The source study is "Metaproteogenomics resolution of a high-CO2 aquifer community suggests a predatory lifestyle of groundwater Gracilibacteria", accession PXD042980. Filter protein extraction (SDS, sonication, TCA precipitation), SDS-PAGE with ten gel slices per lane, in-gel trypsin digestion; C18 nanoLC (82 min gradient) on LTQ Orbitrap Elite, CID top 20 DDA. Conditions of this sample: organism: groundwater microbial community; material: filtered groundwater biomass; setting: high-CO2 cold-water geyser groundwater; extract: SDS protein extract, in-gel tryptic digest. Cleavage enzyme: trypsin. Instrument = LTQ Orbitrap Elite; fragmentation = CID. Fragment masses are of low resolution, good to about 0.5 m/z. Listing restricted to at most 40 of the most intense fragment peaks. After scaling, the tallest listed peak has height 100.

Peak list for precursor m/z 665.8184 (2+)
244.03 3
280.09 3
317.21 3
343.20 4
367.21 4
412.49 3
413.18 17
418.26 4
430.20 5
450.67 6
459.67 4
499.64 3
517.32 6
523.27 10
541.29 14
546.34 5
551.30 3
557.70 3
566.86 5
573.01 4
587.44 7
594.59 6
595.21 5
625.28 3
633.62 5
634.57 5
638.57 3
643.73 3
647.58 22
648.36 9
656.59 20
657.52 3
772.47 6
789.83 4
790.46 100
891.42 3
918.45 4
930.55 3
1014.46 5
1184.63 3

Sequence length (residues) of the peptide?
It contains 12 residues.

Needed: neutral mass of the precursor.
With 1.00728 as the proton mass, (m/z − 1.00728) × 2 = 1329.622 Da.

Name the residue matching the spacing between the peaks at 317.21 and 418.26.
That is a gap of 101.05, so it matches threonine (T) (residue mass 101.05).

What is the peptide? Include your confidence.
[Gln->pyro-Glu]-QSVDQPM[Oxidation]QTGLK
Assignment confidence: 99%

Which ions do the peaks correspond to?
* 280.09 = b3-H2O
* 317.21 = y3
* 413.18 = b4
* 418.26 = y4
* 459.67 = y8++
* 517.32 = y9++
* 523.27 = b5-H2O
* 541.29 = b5
* 546.34 = y5
* 566.86 = y10++
* 656.59 = precursor-H2O++
* 772.47 = y7-H2O
* 790.46 = y7
* 918.45 = y8
* 1014.46 = b9
* 1184.63 = b11

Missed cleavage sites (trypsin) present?
No, none.

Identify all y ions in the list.
y3, y4, y5, y7, y8, y9 and y10.

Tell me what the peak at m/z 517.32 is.
Ion y9++ is the peak at m/z 517.32: the last 9 residues (DQPMQTGLK), charge 2+.

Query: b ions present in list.
b4, b5, b9 and b11.